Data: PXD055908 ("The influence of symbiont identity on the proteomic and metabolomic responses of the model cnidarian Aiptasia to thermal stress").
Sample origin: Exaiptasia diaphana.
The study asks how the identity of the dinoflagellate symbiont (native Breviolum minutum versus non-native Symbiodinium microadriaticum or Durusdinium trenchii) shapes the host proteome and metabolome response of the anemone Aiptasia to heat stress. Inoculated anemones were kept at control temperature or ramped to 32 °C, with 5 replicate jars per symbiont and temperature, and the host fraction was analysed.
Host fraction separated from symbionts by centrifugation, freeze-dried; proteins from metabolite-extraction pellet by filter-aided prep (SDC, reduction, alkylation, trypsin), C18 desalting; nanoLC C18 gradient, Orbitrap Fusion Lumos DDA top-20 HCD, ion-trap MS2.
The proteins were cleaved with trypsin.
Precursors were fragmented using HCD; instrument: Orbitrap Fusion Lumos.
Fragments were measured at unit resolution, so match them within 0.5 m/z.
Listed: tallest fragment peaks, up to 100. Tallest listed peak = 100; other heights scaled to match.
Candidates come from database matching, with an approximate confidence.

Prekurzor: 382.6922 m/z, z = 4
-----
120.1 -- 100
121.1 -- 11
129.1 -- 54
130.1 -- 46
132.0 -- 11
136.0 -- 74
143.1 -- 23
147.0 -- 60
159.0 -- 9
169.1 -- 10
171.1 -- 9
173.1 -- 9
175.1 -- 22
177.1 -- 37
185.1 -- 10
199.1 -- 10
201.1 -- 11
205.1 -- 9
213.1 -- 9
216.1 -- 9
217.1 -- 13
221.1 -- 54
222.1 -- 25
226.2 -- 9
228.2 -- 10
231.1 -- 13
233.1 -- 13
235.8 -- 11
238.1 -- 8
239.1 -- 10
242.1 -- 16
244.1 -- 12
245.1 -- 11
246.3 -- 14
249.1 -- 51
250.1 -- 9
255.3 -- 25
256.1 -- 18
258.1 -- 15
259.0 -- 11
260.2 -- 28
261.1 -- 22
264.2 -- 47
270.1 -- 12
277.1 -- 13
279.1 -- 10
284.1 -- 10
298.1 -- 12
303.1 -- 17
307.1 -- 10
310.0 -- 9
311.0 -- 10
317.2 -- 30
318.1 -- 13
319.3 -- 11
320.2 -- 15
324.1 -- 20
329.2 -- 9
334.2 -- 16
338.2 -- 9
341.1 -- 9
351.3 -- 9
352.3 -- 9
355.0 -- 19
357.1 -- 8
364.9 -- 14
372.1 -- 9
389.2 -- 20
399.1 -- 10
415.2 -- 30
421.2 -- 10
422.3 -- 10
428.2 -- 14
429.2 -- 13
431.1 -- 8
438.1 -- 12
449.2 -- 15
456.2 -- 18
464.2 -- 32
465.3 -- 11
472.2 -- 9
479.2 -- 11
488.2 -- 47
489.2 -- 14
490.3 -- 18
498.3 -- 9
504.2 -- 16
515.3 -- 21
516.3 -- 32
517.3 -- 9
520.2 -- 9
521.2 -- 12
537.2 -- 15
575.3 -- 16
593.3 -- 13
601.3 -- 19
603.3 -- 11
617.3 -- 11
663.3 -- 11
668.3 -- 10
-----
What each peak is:
  120.1 Imm-F
  136.0 Imm-Y
  147.0 y(1)
  129.1 y(1)-H2O
  389.2 y(3)
  504.2 y(4)
  320.2 b(2)
  449.2 b(3)
  617.3 y(5)
  520.2 b(4)
  431.1 y(7)++ or b(3)-H2O
Peptide candidates: {"YREAFDELDKNK": "very high"}
PTMs: none; Chemical formula: C67H102N18O23; Backbone bonds with an ion: 7 of 11; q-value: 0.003; Organism: Exaiptasia diaphana